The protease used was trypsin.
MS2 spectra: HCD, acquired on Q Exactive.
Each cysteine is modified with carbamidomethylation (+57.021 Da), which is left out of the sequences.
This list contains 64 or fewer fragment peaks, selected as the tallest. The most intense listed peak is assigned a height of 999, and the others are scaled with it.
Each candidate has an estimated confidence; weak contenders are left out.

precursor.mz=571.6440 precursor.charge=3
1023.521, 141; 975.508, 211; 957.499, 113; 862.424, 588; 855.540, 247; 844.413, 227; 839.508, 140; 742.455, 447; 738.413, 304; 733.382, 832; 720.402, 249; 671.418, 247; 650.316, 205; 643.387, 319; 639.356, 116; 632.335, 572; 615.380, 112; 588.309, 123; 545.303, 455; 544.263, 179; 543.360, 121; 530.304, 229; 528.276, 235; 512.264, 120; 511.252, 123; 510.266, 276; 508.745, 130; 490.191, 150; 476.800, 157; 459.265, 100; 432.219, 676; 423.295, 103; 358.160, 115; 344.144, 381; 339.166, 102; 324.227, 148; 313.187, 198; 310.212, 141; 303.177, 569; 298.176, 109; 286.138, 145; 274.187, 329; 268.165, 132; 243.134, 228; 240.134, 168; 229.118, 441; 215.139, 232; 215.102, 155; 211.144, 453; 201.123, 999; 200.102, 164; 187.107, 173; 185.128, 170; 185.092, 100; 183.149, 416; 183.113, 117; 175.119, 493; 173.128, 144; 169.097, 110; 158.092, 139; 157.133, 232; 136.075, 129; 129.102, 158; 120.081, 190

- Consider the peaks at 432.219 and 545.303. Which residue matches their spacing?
  Subtraction gives 113.084, which matches the residue mass of leucine or isoleucine (L/I) (113.084).

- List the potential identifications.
  QAIQSPLLETSIEGAR
Match probability: 99%
Alternatives: none found

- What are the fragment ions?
  157.133 -> AI-CO internal, 158.092 -> y1-NH3, 173.128 -> SI-CO internal, 175.119 -> y1, 183.113 -> SI-H2O internal, 183.149 -> PL-CO internal, 185.092 -> SP internal, 185.128 -> AI internal, 200.102 -> b2, 201.123 -> SI internal, 211.144 -> PL internal, 215.139 -> LE-CO internal, 243.134 -> LE internal, 298.176 -> SPL internal, 303.177 -> y3, 313.187 -> b3, 324.227 -> PLL internal, 432.219 -> y4, 510.266 -> b5-H2O, 511.252 -> b5-NH3, 528.276 -> b5, 545.303 -> y5, 632.335 -> y6, 720.402 -> b7-H2O, 733.382 -> y7, 738.413 -> b7, 844.413 -> y8-H2O, 862.424 -> y8, 957.499 -> y9-H2O, 975.508 -> y9